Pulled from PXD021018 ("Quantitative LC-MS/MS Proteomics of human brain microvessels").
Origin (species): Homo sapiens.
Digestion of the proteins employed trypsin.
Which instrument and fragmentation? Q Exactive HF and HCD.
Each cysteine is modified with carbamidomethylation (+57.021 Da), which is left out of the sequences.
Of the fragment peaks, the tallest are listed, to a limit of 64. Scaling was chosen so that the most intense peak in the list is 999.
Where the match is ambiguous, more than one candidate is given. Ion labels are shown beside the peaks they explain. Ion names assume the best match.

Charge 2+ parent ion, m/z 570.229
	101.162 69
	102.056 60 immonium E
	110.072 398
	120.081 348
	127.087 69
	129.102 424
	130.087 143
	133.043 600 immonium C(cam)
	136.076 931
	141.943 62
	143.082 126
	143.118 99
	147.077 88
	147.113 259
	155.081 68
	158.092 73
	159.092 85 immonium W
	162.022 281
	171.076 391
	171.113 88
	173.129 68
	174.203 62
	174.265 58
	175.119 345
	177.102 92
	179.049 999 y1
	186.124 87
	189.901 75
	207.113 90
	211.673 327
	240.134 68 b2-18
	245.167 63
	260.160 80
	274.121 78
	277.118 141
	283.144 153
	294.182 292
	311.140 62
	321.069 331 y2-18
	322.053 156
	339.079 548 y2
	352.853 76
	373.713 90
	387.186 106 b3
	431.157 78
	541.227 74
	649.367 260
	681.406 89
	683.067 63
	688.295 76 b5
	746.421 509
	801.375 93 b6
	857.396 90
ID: KEEDWICC
How sure: fairly high
Other contenders: nothing close
PTMs: only the fixed ones
Chemical formula: C47H70N12O17S2
Monoisotopic mass: 1138.4423 Da
Intensity explained: 28%
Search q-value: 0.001
Source protein: Myelin-associated oligodendrocyte basic protein (MOBP, Q13875)
Location: 56-63
Taxon: Homo sapiens
Termini: one end was not made by the enzyme
Residues the ladder does not order: K1-E3, D4-W5